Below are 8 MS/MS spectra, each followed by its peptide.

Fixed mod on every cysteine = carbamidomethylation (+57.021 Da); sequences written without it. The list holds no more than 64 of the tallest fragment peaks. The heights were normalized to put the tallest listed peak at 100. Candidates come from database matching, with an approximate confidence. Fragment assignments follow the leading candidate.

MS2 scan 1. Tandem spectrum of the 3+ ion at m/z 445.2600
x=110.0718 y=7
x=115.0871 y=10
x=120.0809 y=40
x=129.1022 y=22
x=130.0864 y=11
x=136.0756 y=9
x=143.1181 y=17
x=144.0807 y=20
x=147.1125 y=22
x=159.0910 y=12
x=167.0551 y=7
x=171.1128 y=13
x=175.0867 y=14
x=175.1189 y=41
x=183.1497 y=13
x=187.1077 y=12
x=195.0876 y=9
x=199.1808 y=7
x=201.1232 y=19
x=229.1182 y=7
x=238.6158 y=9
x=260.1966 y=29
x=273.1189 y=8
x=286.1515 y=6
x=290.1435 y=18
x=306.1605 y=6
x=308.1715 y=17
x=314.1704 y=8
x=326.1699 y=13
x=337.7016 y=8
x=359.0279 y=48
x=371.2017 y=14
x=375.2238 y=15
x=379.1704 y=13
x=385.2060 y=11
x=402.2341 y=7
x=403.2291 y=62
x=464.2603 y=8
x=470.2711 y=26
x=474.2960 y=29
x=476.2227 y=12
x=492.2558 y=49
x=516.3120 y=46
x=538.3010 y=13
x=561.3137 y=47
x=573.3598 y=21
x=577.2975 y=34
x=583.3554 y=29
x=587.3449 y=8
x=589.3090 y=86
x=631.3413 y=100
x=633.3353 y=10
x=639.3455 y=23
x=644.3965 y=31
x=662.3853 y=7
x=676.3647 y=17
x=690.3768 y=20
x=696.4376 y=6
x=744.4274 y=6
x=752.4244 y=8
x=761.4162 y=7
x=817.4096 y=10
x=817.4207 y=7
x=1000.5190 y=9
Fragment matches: 147.1125 [y1+] | 260.1966 [y2+] | 375.2238 [y3+] | 474.2960 [y4+] | 573.3598 [y5+] | 644.3965 [y6+] | 577.2975 [b5+] | 690.3768 [b6+] | 761.4162 [b7+] | 129.1022 [y1-H2O+] | 130.0864 [y1-NH3+] | 662.3853 [a6+] | 136.0756 [immonium Y]
Sequence: KYLDGIAVVDLK (99%)
Modified residues: none | Intensity explained: 20% | Source protein: Transcription initiation factor IIE subunit beta (At4g20330, A0A178UVI2) | Position in protein: 148-159 | Measured neutral mass: 1332.758 Da

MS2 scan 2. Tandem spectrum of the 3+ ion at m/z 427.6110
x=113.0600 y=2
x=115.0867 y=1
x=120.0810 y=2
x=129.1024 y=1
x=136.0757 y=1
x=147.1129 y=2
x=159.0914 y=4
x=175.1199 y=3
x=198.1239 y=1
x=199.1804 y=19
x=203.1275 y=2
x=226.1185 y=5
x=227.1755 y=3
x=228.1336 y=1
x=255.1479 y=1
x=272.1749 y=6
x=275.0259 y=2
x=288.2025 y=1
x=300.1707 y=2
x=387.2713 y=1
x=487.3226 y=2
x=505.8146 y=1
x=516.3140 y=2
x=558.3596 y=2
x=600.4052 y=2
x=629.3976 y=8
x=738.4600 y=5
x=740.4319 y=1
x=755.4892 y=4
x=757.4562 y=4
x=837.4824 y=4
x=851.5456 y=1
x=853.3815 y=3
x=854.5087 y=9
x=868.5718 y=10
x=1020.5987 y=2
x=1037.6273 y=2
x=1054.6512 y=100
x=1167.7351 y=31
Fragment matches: 175.1199 [y1+] | 272.1749 [y2+] | 755.4892 [y6+] | 868.5718 [y7+] | 1054.6512 [y8+] | 1167.7351 [y9+] | 227.1755 [b2+] | 255.1479 [y2-NH3+] | 738.4600 [y6-NH3+] | 851.5456 [y7-NH3+] | 1037.6273 [y8-NH3+] | 199.1804 [a2+] | 300.1707 [int IW] | 159.0914 [immonium W]
Sequence: IIWITLRLPR (99%)
Modified residues: none | Intensity explained: 75% | Measured neutral mass: 1279.811 Da

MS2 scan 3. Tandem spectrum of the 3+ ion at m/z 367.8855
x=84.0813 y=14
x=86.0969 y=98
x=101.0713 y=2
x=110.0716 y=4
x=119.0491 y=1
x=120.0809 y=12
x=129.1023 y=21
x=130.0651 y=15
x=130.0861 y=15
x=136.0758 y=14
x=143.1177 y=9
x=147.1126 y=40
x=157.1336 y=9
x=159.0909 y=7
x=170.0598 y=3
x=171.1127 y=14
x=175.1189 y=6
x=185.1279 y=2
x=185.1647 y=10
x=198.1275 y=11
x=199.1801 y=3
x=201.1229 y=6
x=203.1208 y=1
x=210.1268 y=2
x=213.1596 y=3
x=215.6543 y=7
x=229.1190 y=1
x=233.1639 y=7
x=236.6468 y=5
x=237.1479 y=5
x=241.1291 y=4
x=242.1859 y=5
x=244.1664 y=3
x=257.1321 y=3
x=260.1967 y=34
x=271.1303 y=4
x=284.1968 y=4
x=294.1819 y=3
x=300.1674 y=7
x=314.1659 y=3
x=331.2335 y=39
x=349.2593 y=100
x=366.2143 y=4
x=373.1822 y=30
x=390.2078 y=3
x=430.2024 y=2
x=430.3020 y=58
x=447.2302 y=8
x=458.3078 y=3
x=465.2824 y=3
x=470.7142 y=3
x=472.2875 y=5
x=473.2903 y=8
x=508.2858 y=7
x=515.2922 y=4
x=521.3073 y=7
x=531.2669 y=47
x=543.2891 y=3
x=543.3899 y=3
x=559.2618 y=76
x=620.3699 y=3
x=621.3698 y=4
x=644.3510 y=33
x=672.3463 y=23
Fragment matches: 147.1126 [y1+] | 260.1967 [y2+] | 331.2335 [y3+] | 430.3020 [y4+] | 215.6543 [y4++] | 543.3899 [y5+] | 373.1822 [b3+] | 559.2618 [b4+] | 672.3463 [b5+] | 129.1023 [y1-H2O+] | 130.0861 [y1-NH3+] | 242.1859 [y2-H2O+] | 241.1291 [b2-NH3+] | 271.1303 [b4-H2O++] | 531.2669 [a4+] | 644.3510 [a5+] | 143.1177 [int VA-CO] | 157.1336 [int AL-CO] | 171.1127 [int VA] | 185.1279 [int AL] | 185.1647 [int IV-CO] | 213.1596 [int IV] | 284.1968 [int IVA] | 84.0813 [immonium K-NH3] | 86.0969 [immonium L/I] | 159.0909 [immonium W]
Sequence: TRDWIVALK (99%)
Modified residues: none | Intensity explained: 68% | Measured neutral mass: 1100.635 Da

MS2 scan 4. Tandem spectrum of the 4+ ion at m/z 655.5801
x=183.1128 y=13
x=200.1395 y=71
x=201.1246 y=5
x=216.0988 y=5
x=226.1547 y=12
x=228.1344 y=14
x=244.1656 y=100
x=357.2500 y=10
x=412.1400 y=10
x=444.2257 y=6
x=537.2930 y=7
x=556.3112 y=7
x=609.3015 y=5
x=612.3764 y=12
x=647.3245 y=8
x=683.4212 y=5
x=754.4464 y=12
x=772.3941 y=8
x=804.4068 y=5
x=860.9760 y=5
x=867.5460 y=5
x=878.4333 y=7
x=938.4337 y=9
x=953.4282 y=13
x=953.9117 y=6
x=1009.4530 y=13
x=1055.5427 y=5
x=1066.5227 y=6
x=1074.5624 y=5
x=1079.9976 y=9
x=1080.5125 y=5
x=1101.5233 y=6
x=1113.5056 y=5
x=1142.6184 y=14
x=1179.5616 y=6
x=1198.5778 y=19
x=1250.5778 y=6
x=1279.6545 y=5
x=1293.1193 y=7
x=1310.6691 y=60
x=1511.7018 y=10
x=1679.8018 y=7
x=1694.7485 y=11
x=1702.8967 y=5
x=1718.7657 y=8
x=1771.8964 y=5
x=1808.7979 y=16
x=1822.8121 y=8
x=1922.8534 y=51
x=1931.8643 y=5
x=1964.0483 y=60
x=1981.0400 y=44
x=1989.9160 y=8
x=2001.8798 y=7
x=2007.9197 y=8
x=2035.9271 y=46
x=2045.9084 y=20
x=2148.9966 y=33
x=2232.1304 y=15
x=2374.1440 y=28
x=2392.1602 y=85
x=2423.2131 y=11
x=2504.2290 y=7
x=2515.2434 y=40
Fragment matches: 244.1656 [y2+] | 357.2500 [y3+] | 1142.6184 [y10+] | 1279.6545 [y11+] | 860.9760 [y15++] | 1981.0400 [y17+] | 2232.1304 [y19+] | 2392.1602 [y20+] | 228.1344 [b2+] | 1822.8121 [b15+] | 2035.9271 [b17+] | 226.1547 [y2-H2O+] | 1702.8967 [y15-H2O+] | 1964.0483 [y17-NH3+] | 2374.1440 [y20-H2O+] | 1009.4530 [b17-H2O++] | 1179.5616 [b20-H2O++] | 200.1395 [a2+] | 183.1128 [int LS-H2O] | 201.1246 [int LS] | 216.0988 [int SQ] | 412.1400 [int CNH]
Sequence: NICNHPYLSQLHSEEVNNIIPK (90%)
Modified residues: only the fixed ones | Intensity explained: 54% | Measured neutral mass: 2618.291 Da

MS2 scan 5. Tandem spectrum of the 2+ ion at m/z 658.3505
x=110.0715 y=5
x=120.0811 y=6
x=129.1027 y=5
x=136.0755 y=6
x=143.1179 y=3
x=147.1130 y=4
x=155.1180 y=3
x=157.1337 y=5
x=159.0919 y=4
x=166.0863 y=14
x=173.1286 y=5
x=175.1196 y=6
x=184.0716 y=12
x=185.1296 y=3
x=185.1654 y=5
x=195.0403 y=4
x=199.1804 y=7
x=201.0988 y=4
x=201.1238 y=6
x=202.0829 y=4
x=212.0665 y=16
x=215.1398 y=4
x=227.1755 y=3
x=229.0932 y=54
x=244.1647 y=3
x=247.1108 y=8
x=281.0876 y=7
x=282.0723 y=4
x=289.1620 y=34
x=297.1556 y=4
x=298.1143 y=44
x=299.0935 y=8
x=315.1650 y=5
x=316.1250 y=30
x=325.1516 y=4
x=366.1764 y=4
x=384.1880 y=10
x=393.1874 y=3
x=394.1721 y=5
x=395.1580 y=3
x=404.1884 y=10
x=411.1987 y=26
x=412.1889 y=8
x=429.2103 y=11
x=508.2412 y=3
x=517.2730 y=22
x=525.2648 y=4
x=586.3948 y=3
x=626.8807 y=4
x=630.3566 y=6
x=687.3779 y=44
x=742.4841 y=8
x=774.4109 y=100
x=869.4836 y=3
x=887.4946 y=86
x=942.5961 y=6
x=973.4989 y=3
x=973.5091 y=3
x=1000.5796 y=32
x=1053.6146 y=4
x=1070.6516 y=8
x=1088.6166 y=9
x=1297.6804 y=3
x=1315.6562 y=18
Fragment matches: 175.1196 [y1+] | 289.1620 [y3+] | 404.1884 [y4+] | 517.2730 [y5+] | 630.3566 [y6+] | 687.3779 [y7+] | 774.4109 [y8+] | 887.4946 [y9+] | 1000.5796 [y10+] | 229.0932 [b2+] | 316.1250 [b3+] | 429.2103 [b4+] | 869.4836 [y9-H2O+] | 212.0665 [b2-NH3+] | 298.1143 [b3-H2O+] | 411.1987 [b4-H2O+] | 525.2648 [b5-NH3+] | 201.0988 [a2+] | 173.1286 [int SL-CO] | 184.0716 [int NS-H2O] | 199.1804 [int LL-CO] | 201.1238 [int SL] | 202.0829 [int NS] | 227.1755 [int LL] | 297.1556 [int NSL-H2O] | 315.1650 [int NSL]
Sequence: NNSLLSGIIDGGR (99%)
Modified residues: none | Intensity explained: 74% | Measured neutral mass: 1314.686 Da

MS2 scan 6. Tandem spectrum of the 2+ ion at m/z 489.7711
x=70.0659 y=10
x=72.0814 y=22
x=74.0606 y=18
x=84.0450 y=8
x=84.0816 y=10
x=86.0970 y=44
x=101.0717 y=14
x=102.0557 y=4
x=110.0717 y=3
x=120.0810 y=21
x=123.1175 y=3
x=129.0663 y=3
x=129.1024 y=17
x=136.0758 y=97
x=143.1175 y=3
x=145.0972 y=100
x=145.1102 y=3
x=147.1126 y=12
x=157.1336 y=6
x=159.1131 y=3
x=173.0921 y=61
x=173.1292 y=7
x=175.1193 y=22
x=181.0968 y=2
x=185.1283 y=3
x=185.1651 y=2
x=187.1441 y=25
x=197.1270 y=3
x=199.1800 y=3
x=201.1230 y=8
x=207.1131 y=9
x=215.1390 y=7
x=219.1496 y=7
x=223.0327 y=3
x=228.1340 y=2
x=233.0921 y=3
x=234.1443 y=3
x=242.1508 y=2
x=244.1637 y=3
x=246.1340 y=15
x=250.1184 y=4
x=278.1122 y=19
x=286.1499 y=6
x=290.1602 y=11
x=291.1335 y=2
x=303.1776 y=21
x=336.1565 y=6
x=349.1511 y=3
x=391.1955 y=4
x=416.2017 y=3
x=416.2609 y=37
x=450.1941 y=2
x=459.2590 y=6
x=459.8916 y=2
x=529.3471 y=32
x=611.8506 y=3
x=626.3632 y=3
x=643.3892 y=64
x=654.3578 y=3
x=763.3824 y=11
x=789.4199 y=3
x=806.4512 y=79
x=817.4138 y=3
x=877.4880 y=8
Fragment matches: 175.1193 [y1+] | 303.1776 [y2+] | 416.2609 [y3+] | 529.3471 [y4+] | 643.3892 [y5+] | 806.4512 [y6+] | 877.4880 [y7+] | 173.0921 [b2+] | 336.1565 [b3+] | 450.1941 [b4+] | 286.1499 [y2-NH3+] | 626.3632 [y5-NH3+] | 789.4199 [y6-NH3+] | 74.0606 [a1+] | 145.0972 [a2+] | 228.1340 [int NL] | 242.1508 [int IQ] | 250.1184 [int YN-CO] | 278.1122 [int YN] | 349.1511 [int AYN] | 391.1955 [int YNL] | 84.0450 [immonium Q-NH3] | 86.0970 [immonium L/I] | 101.0717 [immonium Q] | 136.0758 [immonium Y]
Sequence: TAYNLIQR (99%)
Modified residues: none | Intensity explained: 71% | Measured neutral mass: 977.528 Da

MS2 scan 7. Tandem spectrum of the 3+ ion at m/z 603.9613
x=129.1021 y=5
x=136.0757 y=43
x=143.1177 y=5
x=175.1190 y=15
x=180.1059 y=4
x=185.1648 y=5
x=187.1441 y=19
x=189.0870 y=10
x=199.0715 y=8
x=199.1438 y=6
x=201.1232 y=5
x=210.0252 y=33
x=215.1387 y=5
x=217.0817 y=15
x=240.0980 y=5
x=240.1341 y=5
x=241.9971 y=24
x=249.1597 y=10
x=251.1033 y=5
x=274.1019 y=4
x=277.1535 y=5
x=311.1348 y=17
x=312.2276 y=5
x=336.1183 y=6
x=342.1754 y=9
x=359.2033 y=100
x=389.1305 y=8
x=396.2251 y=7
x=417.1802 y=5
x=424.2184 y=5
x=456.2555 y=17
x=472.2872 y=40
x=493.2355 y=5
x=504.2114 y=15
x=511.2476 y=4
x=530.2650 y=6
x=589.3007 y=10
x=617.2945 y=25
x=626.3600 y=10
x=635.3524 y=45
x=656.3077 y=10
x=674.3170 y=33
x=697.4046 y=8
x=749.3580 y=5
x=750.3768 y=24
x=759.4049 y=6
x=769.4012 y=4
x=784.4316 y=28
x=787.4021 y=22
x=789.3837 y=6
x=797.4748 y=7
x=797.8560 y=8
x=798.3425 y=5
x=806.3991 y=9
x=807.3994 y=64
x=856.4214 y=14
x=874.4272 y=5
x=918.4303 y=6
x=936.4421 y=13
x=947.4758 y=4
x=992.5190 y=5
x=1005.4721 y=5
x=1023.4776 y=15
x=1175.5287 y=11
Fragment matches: 175.1190 [y1+] | 359.2033 [y3+] | 180.1059 [y3++] | 472.2872 [y4+] | 635.3524 [y5+] | 750.3768 [y6+] | 807.3994 [y7+] | 936.4421 [y8+] | 1023.4776 [y9+] | 504.2114 [b5+] | 617.2945 [b6+] | 674.3170 [b7+] | 787.4021 [b8+] | 874.4272 [b9+] | 1175.5287 [b12+] | 342.1754 [y3-NH3+] | 789.3837 [y7-H2O+] | 918.4303 [y8-H2O+] | 1005.4721 [y9-H2O+] | 656.3077 [b7-H2O+] | 856.4214 [b9-H2O+] | 589.3007 [a6+] | 759.4049 [a8+] | 189.0870 [int SE-CO] | 199.0715 [int SE-H2O] | 201.1232 [int IS] | 217.0817 [int SE] | 249.1597 [int YL-CO] | 274.1019 [int SEG] | 277.1535 [int YL] | 336.1183 [int GDY] | 389.1305 [int SEGD] | 417.1802 [int PTM[+15.9949]A] | 530.2650 [int PTM[+15.9949]AI] | 136.0757 [immonium Y]
Sequence: SPTM[+15.9949]AIGISEGDYLPSR (98%)
Modified residues: oxidation on M4 | Intensity explained: 70% | Measured neutral mass: 1808.862 Da

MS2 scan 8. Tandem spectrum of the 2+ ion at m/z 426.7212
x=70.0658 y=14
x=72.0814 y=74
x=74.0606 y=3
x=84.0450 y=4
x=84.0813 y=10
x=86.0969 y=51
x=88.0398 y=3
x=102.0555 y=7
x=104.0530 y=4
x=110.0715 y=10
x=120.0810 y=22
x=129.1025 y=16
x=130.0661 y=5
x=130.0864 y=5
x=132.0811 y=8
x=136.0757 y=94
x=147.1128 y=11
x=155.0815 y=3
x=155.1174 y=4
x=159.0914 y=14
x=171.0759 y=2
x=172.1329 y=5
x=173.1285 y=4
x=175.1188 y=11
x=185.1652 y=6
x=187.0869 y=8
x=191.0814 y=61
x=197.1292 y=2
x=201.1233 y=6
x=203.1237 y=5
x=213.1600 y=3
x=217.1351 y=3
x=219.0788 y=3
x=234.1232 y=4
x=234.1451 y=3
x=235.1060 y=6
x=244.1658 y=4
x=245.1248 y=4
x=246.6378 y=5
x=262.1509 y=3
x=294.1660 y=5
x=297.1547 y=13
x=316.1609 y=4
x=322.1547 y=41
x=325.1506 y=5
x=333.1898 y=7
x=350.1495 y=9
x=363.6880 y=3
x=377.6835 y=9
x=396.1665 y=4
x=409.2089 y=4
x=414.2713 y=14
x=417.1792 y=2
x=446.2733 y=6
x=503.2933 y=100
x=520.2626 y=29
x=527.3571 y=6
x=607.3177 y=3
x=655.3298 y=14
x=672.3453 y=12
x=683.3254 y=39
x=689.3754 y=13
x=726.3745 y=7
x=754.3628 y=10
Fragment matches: 175.1188 [y1+] | 262.1509 [y2+] | 333.1898 [y3+] | 446.2733 [y4+] | 503.2933 [y5+] | 689.3754 [y6+] | 350.1495 [b2+] | 520.2626 [b4+] | 245.1248 [y2-NH3+] | 316.1609 [y3-NH3+] | 672.3453 [y6-NH3+] | 322.1547 [a2+] | 86.0969 [immonium L/I] | 136.0757 [immonium Y] | 159.0914 [immonium W]
Sequence: YWGLASR (99%)
Modified residues: none | Intensity explained: 46% | Measured neutral mass: 851.428 Da

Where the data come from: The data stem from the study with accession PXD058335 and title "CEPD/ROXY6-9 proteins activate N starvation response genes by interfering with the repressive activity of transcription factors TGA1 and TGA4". Sampled organism(s): Arabidopsis thaliana. The sample was digested using trypsin. For these measurements the instrument was Q Exactive HF. Fragments with a clear isotope pattern were recalculated as singly charged ions.